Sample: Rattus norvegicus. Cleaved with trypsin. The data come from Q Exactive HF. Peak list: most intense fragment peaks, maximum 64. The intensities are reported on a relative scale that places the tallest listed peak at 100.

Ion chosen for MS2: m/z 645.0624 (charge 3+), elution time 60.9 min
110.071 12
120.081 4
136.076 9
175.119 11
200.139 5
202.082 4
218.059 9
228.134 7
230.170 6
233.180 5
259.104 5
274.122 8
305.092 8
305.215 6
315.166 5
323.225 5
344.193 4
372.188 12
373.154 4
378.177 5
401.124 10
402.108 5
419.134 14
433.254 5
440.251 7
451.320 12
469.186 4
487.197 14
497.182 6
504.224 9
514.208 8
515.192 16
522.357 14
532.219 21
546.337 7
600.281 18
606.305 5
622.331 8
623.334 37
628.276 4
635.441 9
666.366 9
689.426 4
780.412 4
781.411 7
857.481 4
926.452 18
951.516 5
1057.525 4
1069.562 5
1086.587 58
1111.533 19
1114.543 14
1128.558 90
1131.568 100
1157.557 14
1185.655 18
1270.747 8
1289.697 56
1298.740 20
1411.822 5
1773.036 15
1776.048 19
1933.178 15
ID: [TMTpro]-LRDQGPDVLLAK[TMTpro] 99%
PTMs: a TMTpro tag on the N-terminus and a TMTpro tag on K12
Molecular formula: C74[13C]14H151N19[15N]4O24
Calculated mass: 1932.1653 Da
Bonds covered: 6 of 11
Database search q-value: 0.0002
From protein: Inter alpha-trypsin inhibitor, heavy chain 4 (Itih4, F7EYF5)
Residues: 497-508
Protein's organism: Rattus norvegicus
Measured neutral mass: 1932.165 Da
Order taken from the database: L1-D3, Q4-D7
Peak labels: 1086.587 (b7), 1298.740 (b9), 1185.655 (b8), 1933.178 (precursor), 522.357 (y2), 451.320 (y1), 635.441 (y3), 1270.747 (a9), 305.215 (intact tag), 1069.562 (b7-NH3), 1411.822 (b10), 857.481 (b5-NH3), 689.426 (b3)